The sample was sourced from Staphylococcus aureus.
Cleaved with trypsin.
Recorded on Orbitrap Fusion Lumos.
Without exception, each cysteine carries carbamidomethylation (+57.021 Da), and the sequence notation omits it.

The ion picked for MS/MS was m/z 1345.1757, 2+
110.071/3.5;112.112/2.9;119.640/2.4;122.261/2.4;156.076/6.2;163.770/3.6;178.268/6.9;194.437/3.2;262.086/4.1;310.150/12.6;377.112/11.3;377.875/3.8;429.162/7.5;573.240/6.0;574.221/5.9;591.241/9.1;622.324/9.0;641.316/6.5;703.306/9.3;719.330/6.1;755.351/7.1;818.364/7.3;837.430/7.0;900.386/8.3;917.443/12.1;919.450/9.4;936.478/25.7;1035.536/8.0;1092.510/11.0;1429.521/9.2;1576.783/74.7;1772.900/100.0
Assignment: TLM[+15.9949]NDLNVPVPESDIVNTVEQAFK
Confidence: 90%
Modifications: oxidation on M3
Calculated mass: 2688.3316 Da
Precursor mass error: +1.9 ppm
Matched intensity: 74%
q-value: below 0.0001
Neutral mass: 2688.337 Da
Explained peaks: 262.086 is int. M[+15.9949]N; 377.112 is int. M[+15.9949]ND; 429.162 is int. PESD; 573.240 is b5-H2O+; 574.221 is b5-NH3+; 591.241 is b5+; 622.324 is y5+; 641.316 is int. PESDIV; 818.364 is b7+; 917.443 is b8+; 919.450 is y8-NH3+; 936.478 is y8+; 1035.536 is y9+; 1576.783 is y14+; 1772.900 is y16+